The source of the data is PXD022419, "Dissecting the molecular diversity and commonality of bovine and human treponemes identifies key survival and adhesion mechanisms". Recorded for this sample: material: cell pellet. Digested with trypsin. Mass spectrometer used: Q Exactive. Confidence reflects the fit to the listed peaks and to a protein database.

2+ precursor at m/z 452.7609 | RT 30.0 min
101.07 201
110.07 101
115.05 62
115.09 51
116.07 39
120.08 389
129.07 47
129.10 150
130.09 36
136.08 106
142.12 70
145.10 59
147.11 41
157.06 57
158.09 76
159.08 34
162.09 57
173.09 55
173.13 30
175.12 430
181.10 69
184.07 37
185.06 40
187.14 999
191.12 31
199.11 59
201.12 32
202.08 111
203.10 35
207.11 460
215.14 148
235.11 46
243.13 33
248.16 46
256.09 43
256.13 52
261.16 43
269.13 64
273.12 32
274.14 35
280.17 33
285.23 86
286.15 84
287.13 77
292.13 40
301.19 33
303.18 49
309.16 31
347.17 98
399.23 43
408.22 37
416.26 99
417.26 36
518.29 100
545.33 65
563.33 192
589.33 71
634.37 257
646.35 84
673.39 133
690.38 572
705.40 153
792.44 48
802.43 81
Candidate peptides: {"TITATLER": "95%"}
Theoretical neutral mass: 903.5025 Da
Explained intensity: 38%
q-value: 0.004
Source protein: Uncharacterized protein (HMPREF9195_00219, A0AA87NRF9)
Protein positions: 643-650
Precursor neutral mass: 903.507 Da
Peak labels: 175.12 y1, 518.29 y4, 589.33 y5, 690.38 y6, 215.14 b2, 158.09 y1-NH3, 286.15 y2-H2O, 287.13 y2-NH3, 399.23 y3-H2O, 187.14 a2, 256.13 TAT-H2O internal, 274.14 TAT internal
Likely interfering peptide: NSAAFLQR, charge 2, m/z 453.75; its peaks: 202.08 b2, 273.12 b3, 303.18 y2, 416.26 y3, 563.33 y4, 634.37 y5, 705.40 y6, 792.44 y7